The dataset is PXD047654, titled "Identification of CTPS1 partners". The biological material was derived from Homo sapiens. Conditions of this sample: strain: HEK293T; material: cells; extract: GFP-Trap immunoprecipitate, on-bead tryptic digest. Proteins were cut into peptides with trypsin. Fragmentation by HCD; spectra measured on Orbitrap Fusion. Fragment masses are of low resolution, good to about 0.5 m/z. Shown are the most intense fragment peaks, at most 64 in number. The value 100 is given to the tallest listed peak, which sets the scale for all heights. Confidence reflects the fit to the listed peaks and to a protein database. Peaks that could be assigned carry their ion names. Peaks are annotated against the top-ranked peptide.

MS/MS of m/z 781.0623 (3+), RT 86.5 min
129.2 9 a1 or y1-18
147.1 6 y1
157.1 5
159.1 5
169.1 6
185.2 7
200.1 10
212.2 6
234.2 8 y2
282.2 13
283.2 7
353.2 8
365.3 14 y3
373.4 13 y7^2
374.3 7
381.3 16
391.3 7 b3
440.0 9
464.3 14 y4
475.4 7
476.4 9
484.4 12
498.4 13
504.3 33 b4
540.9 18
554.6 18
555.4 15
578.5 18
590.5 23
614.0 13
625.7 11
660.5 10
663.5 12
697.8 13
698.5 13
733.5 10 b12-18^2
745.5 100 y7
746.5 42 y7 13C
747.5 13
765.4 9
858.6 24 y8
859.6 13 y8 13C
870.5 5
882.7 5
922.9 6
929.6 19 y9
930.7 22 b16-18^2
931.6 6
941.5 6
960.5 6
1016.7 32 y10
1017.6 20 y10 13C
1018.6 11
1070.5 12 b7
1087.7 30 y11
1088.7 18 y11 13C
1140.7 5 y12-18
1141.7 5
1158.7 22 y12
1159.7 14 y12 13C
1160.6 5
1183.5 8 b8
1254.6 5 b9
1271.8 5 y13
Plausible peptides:
1. RYAIC[Glutathione]SALAASALPALVMSK [0.80]
Neutral mass: 2340.165 Da